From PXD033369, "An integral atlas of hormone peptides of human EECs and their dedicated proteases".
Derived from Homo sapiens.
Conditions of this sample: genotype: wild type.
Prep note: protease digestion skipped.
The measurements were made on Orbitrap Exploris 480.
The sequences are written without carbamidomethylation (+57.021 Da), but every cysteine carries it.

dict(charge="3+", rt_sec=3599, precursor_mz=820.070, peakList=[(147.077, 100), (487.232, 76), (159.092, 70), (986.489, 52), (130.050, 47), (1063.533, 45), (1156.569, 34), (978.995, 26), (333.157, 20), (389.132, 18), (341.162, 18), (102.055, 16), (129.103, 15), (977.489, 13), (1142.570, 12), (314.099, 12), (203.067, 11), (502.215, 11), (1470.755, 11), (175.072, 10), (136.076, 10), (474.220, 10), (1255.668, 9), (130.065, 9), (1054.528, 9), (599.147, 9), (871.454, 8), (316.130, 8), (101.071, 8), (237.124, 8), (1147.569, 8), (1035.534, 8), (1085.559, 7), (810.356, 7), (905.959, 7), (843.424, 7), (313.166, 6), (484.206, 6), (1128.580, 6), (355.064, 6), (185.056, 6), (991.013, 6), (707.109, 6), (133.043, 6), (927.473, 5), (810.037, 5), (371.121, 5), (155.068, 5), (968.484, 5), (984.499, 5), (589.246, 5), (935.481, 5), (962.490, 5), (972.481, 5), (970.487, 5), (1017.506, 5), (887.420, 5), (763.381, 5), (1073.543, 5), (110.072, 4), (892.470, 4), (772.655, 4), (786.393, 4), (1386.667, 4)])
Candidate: DSEGLSQGLVDREKGLSAEPGWQ
Confidence: confident
Modified residues: none; Theoretical neutral mass: 2457.1772 Da; Explained intensity: 78%; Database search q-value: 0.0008; Species: Homo sapiens; Order taken from the database: D1-S2, E3-G4, G8-L9, D11-E13, K14-G15, L16-E19, P20-G21
Explained peaks: {"y_1": 147.077, "y_2": 333.157, "y_4": 487.232, "y_16^2": 871.454, "y_17^2": 935.481, "y_18^2": 978.995, "y_19^2": 1035.534, "y_21^2": 1128.580, "b_2": 203.067, "b_4": 389.132, "b_5": 502.215, "b_6": 589.246, "b_9": 887.420, "b_10": 986.489, "b_13": 1386.667, "b_15^2": 786.393, "b_21^2": 1063.533, "b_22^2": 1156.569, "y_1-NH3": 130.050, "y_2-NH3": 316.130, "y_10-H2O": 1054.528, "y_18-NH3^2": 970.487, "b_2-H2O": 185.056, "b_3-H2O": 314.099, "b_4-H2O": 371.121, "b_5-H2O": 484.206, "b_10-H2O": 968.484, "b_19-H2O^2": 977.489, "b_22-H2O^2": 1147.569, "a_2": 175.072, "a_5": 474.220, "PGW internal": 341.162, "imm. Q": 101.071, "imm. E": 102.055, "imm. W": 159.092}